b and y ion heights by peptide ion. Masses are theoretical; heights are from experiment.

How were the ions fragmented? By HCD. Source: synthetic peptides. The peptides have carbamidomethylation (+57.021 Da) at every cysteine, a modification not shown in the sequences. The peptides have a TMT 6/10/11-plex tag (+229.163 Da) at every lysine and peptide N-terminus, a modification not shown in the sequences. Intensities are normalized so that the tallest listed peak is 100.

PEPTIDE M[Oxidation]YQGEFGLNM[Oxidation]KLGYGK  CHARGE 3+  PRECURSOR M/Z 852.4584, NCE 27
-----
376.276 (int. 28.0) <y1>
377.206 (int. 70.0) <b1>
433.297 (int. 58.0) <y2>
540.269 (int. 30.0) <b2>
562.366 (int. 37.0) <y6^2>
596.361 (int. 26.0) <y3>
635.883 (int. 31.0) <y7^2>
653.382 (int. 100.0) <y4>
668.328 (int. 27.0) <b3>
692.905 (int. 39.0) <y8^2>
749.447 (int. 13.0) <y9^2>
766.466 (int. 50.0) <y5>
777.958 (int. 38.0) <y10^2>
895.455 (int. 25.0) <b11^2>
916.013 (int. 9.0) <y12^2>
944.524 (int. 35.0) <y13^2>
951.997 (int. 36.0) <b12^2>
980.507 (int. 10.0) <b13^2>
1001.460 (int. 7.0) <b6>
1008.553 (int. 19.0) <y14^2>
1062.039 (int. 14.0) <b14^2>
1090.085 (int. 37.0) <y15^2>
-----

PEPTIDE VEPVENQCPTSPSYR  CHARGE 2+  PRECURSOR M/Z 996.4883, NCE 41
-----
175.119 (int. 41.0) <y1>
329.239 (int. 94.0) <b1>
338.182 (int. 12.0) <y2>
425.214 (int. 3.0) <y3>
458.281 (int. 100.0) <b2>
522.267 (int. 38.0) <y4>
555.334 (int. 24.0) <b3>
609.299 (int. 17.0) <y5>
654.402 (int. 29.0) <b4>
710.347 (int. 4.0) <y6>
783.445 (int. 27.0) <b5>
807.400 (int. 39.0) <y7>
897.488 (int. 14.0) <b6>
967.430 (int. 14.0) <y8>
1025.547 (int. 11.0) <b7>
1095.489 (int. 7.0) <y9>
1185.577 (int. 6.0) <b8>
1209.532 (int. 19.0) <y10>
1338.574 (int. 8.0) <y11>
1437.643 (int. 3.0) <y12>
1534.695 (int. 28.0) <y13>
1663.738 (int. 5.0) <y14>
-----

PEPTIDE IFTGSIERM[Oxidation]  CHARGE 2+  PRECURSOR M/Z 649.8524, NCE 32
-----
166.053 (int. 19.5) <y1>
322.154 (int. 20.7) <y2>
343.254 (int. 91.9) <b1>
490.323 (int. 40.2) <b2>
567.329 (int. 100.0) <b8^2>
591.370 (int. 24.1) <b3>
648.392 (int. 24.1) <b4>
708.334 (int. 11.5) <y6>
735.424 (int. 87.4) <b5>
809.382 (int. 24.1) <y7>
848.508 (int. 66.7) <b6>
956.451 (int. 67.8) <y8>
977.551 (int. 90.8) <b7>
1133.652 (int. 2.3) <b8>
-----

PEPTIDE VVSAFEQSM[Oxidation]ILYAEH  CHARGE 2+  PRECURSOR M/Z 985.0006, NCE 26
-----
156.077 (int. 100.0) <y1>
285.119 (int. 40.0) <y2>
329.239 (int. 25.0) <b1>
356.156 (int. 60.0) <y3>
428.307 (int. 23.0) <b2>
515.339 (int. 9.0) <b3>
519.220 (int. 57.0) <y4>
586.376 (int. 16.0) <b4>
632.304 (int. 31.0) <y5>
733.445 (int. 16.0) <b5>
745.388 (int. 7.0) <y6>
862.487 (int. 22.0) <b6>
892.423 (int. 3.0) <y7>
979.455 (int. 7.0) <y8>
990.546 (int. 25.0) <b7>
1077.578 (int. 12.0) <b8>
1107.514 (int. 4.0) <y9>
1224.613 (int. 16.0) <b9>
1236.557 (int. 5.0) <y10>
1337.697 (int. 26.0) <b10>
1383.625 (int. 4.0) <y11>
1450.781 (int. 29.0) <b11>
1541.694 (int. 5.0) <y13>
1613.845 (int. 15.0) <b12>
1640.762 (int. 5.0) <y14>
1684.882 (int. 10.0) <b13>
1813.924 (int. 12.0) <b14>
-----

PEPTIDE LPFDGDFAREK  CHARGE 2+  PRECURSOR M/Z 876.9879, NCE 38
-----
343.254 (int. 100.0) <b1>
376.276 (int. 24.0) <y1>
440.266 (int. 11.0) <y5^2>
505.318 (int. 8.0) <y2>
526.290 (int. 28.0) <y7^2>
587.375 (int. 2.0) <b3>
624.832 (int. 3.0) <b9^2>
661.419 (int. 2.0) <y3>
702.402 (int. 22.0) <b4>
705.864 (int. 34.0) <y10^2>
732.457 (int. 4.0) <y4>
874.451 (int. 12.0) <b6>
879.525 (int. 46.0) <y5>
1051.573 (int. 53.0) <y7>
1166.600 (int. 6.0) <y8>
1313.669 (int. 3.0) <y9>
1410.721 (int. 57.0) <y10>
-----

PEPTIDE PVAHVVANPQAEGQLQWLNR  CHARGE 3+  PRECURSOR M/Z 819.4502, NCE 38
-----
175.119 (int. 9.0) <y1>
289.162 (int. 6.0) <y2>
317.697 (int. 100.0) <b4^2>
367.232 (int. 45.0) <b5^2>
402.246 (int. 6.0) <y3>
416.766 (int. 16.0) <b6^2>
426.291 (int. 11.0) <b2>
452.284 (int. 11.0) <b7^2>
497.328 (int. 55.0) <b3>
509.306 (int. 10.0) <b8^2>
557.832 (int. 3.0) <b9^2>
588.325 (int. 8.0) <y4>
634.387 (int. 38.0) <b4>
716.384 (int. 5.0) <y5>
720.373 (int. 1.0) <y12^2>
733.456 (int. 15.0) <b5>
829.468 (int. 4.0) <y6>
832.524 (int. 7.0) <b6>
903.561 (int. 4.0) <b7>
957.526 (int. 1.0) <y7>
1014.548 (int. 8.0) <y8>
1017.604 (int. 6.0) <b8>
1143.591 (int. 5.0) <y9>
1214.628 (int. 8.0) <y10>
1342.686 (int. 2.0) <y11>
1439.739 (int. 5.0) <y12>
-----

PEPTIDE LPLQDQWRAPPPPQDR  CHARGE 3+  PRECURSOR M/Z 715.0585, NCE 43
-----
175.119 (int. 100.0) <y1>
290.146 (int. 10.0) <y2>
306.659 (int. 6.0) <y5^2>
343.254 (int. 96.0) <b1>
355.185 (int. 9.0) <y6^2>
403.711 (int. 4.0) <y7^2>
418.204 (int. 2.0) <y3>
440.307 (int. 7.0) <b2>
515.257 (int. 11.0) <y4>
517.281 (int. 7.0) <y9^2>
553.391 (int. 24.0) <b3>
610.320 (int. 3.0) <y10^2>
612.310 (int. 28.0) <y5>
633.861 (int. 32.0) <b8^2>
669.380 (int. 47.0) <b9^2>
674.349 (int. 32.0) <y11^2>
681.450 (int. 9.0) <b4>
709.363 (int. 31.0) <y6>
717.906 (int. 3.0) <b10^2>
731.863 (int. 3.0) <y12^2>
766.433 (int. 2.0) <b11^2>
796.477 (int. 22.0) <b5>
806.416 (int. 48.0) <y7>
852.434 (int. 3.0) <y14^2>
877.453 (int. 22.0) <y8>
900.961 (int. 18.0) <y15^2>
985.028 (int. 2.0) <b15^2>
1110.615 (int. 2.0) <b7>
-----

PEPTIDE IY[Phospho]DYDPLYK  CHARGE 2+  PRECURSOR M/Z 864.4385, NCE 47
-----
343.254 (int. 83.0) <b1>
376.276 (int. 90.0) <y1>
539.339 (int. 73.0) <y2>
586.284 (int. 26.0) <b2>
652.423 (int. 22.0) <y3>
701.311 (int. 100.0) <b3>
749.476 (int. 69.0) <y4>
864.374 (int. 14.0) <b4>
979.401 (int. 51.0) <b5>
-----

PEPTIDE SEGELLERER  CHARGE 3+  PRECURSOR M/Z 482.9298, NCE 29
-----
175.119 (int. 50.0) <y1>
230.635 (int. 33.3) <y3^2>
408.240 (int. 100.0) <y6^2>
501.272 (int. 50.0) <y8^2>
632.309 (int. 100.0) <b4>
636.835 (int. 66.7) <b9^2>
745.393 (int. 50.0) <b5>
-----